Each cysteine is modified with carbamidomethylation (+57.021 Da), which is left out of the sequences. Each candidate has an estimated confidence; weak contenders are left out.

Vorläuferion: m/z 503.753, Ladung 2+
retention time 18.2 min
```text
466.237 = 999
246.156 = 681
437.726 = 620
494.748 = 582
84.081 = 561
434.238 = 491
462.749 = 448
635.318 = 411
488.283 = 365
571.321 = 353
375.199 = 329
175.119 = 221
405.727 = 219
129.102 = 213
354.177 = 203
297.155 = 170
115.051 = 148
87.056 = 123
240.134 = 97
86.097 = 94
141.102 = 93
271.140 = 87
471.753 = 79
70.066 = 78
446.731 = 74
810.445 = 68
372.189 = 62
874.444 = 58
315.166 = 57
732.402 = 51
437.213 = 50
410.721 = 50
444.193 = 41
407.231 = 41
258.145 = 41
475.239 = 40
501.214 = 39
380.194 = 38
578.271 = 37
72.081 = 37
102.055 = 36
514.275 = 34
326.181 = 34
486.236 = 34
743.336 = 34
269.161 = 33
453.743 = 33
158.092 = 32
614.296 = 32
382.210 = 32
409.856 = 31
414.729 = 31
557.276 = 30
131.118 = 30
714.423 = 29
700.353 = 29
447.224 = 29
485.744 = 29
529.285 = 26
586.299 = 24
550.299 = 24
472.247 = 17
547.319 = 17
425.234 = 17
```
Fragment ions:
y1	175.119
y2	246.156
y3	375.199
y4	488.283
y5	635.318
b2	372.189
y1-NH3	158.092
y5-CH4SO	571.321
b2-H2O	354.177
b3-H2O	501.214
b4-H2O	614.296
b5-H2O	743.336
a1	102.055
p-CH4SO++	471.753
p-H2O++	494.748
imm L/I	86.097
Candidate: EK[GG]M[Oxidation]LEAR - confident
Molecular formula: C40H71N13O15S; Matched intensity: 39%; Bonds covered: 5 of 6; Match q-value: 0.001; From protein: Large neutral amino acids transporter small subunit 1 (Slc7a5, Q9Z127); Protein positions: 27-33; Species: Mus musculus; Observed mass: 1005.491 Da; Residues the ladder does not order: E1-K2

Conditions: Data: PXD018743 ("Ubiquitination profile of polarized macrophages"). Species sampled: Mus musculus. Conditions of this sample: material: macrophages; treatment: vehicle (PBS); extract: K-ε-GG ubiquitin remnant peptide enrichment. The protein sample was treated with trypsin for digestion. MS2 spectra: HCD, acquired on Q Exactive.